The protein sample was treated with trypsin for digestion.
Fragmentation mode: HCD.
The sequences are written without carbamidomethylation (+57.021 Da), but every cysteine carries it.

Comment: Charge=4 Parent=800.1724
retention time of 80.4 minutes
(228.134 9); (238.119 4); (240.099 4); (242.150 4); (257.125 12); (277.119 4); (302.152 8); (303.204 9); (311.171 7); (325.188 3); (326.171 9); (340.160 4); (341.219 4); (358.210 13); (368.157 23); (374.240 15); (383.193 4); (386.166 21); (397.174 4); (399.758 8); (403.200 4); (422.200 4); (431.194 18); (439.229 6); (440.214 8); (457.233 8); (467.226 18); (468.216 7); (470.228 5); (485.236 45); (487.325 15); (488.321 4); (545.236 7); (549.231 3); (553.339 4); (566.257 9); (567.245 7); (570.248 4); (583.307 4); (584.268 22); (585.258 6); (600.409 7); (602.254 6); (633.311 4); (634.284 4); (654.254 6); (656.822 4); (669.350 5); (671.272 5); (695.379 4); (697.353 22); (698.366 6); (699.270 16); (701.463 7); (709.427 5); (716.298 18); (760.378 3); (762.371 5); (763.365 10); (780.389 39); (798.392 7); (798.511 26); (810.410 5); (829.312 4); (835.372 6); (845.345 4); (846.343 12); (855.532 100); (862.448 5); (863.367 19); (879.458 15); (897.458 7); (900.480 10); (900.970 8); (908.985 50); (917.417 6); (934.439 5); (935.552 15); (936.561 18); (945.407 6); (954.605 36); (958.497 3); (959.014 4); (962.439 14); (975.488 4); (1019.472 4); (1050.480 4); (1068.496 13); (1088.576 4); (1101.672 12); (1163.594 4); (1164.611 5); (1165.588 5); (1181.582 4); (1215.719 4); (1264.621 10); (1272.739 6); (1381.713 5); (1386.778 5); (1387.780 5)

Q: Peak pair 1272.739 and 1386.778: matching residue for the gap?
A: gap=114.039; residue=asparagine (N); residue mass=114.043

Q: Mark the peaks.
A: 303.204 [y3 +GVK] | 374.240 [y4 +A] | 487.325 [y5 +L] | 600.409 [y6 +I] | 701.463 [y7 +T] | 798.511 [y8 +P] | 399.758 [y8++] | 855.532 [y9 +G] | 954.605 [y10 +V] | 1101.672 [y11 +F] | 1215.719 [y12 +N] | 1272.739 [y13 +G] | 1386.778 [y14 +N] | 908.985 [y18++] | 386.166 [b4] | 485.236 [b5 +V] | 695.379 [b7 +PL] | 810.410 [b8 +D] | 1068.496 [b11 +GSN] | 1181.582 [b12 +I] | 1381.713 [b14 +TV] | 900.480 [y18-NH3++] | 240.099 [b3-H2O] | 368.157 [b4-H2O] | 467.226 [b5-H2O] | 468.216 [b5-NH3] | 1050.480 [b11-H2O] | 1264.621 [b13-H2O] | 228.134 [int(QV)] | 242.150 [int(LAG)] | 257.125 [int(GAQ)] | 277.119 [int(FE)] | 302.152 [int(PGF)] | 325.188 [int(QVP)] | 326.171 [int(PLD)] | 341.219 [int(LAGV)] | 383.193 [int(PLDG)] | 431.194 [int(PGFE)] | 470.228 [int(PLDGS)] | 545.236 [int(PGFEN)] | 553.339 [int(PTILAG)] | 584.268 [int(PLDGSN)] | 1387.780 [y14 M+1]

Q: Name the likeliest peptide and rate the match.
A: EGAQVPLDGSNITVPGFENGNFVGPTILAGVK
Confidence: 99%
Competing matches: nothing close

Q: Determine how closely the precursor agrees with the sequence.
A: The expected m/z is 800.1674, making the error +6.3 ppm.

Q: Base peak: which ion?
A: The peak at m/z 855.532 is y9: the last 9 residues (GPTILAGVK), charge 1+.

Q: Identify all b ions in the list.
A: b4, b5, b7, b8, b11, b12 and b14.